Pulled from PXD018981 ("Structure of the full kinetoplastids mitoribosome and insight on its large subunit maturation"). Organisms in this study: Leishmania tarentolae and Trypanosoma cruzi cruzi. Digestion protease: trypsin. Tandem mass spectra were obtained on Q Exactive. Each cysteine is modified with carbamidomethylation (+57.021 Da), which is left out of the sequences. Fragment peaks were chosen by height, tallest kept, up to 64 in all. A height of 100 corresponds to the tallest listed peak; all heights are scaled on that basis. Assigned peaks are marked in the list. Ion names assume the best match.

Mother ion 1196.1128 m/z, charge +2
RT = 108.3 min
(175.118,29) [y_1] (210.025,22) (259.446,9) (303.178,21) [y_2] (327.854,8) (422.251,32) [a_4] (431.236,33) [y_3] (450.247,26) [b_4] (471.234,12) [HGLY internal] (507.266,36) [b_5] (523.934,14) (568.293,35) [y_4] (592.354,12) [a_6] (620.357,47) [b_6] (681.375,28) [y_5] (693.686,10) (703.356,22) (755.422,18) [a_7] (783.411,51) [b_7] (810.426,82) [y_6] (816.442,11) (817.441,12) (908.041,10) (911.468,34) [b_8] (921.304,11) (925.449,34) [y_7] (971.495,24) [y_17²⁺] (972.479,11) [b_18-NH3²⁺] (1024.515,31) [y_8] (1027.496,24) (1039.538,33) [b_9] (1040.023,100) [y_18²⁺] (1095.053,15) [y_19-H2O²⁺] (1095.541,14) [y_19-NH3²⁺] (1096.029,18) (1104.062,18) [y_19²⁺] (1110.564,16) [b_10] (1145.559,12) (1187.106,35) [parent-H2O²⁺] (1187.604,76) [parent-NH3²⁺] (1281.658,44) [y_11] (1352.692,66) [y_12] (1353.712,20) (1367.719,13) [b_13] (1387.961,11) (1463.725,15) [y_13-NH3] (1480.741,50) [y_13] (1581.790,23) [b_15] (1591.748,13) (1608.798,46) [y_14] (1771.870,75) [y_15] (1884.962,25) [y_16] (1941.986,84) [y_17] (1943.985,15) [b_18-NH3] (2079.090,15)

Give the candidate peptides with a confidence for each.
LAQHGLYQQASGIVDELHQQR [almost certain, 99%]

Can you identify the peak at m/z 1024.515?
It is y_8 at m/z 1024.515: the last 8 residues (VDELHQQR), charge 1+.